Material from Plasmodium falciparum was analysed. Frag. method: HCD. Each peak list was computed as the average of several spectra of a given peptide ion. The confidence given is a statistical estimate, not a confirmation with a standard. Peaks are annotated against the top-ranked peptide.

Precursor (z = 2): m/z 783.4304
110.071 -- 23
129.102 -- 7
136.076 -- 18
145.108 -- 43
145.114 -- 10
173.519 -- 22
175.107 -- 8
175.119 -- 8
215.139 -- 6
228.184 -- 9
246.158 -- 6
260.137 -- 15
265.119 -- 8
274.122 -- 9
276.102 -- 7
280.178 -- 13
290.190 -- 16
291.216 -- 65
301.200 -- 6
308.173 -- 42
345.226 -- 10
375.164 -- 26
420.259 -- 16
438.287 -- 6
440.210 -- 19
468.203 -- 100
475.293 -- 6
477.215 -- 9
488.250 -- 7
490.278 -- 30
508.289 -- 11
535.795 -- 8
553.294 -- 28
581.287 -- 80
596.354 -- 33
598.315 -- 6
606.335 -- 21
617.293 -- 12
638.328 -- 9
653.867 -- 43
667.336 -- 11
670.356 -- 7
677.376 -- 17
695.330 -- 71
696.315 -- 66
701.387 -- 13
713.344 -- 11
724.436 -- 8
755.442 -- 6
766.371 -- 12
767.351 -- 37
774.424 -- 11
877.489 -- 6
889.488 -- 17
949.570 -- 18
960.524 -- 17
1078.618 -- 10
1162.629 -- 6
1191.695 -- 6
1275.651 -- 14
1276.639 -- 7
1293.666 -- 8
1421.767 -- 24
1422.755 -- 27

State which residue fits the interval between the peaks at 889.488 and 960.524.
Gap 71.036: alanine (A), residue mass 71.037.

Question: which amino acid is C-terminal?
Lysine, symbol K.

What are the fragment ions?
[(291.22, "y1"), (420.26, "y2"), (606.34, "y3"), (677.38, "y4"), (949.57, "y5"), (475.29, "y5 2+"), (1078.62, "y6"), (1191.70, "y7"), (596.35, "y7 2+"), (653.87, "y8 2+"), (260.14, "b1"), (375.16, "b2"), (488.25, "b3"), (617.29, "b4"), (889.49, "b5"), (960.52, "b6"), (1275.65, "b8"), (638.33, "b8 2+"), (774.42, "parent-H2O 2+"), (145.11, "whole tag"), (1276.64, "b8 13C")]

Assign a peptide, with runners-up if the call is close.
#1 [iTRAQ4plex]-DDLEK[iTRAQ4plex]AWEK[iTRAQ4plex] (99%)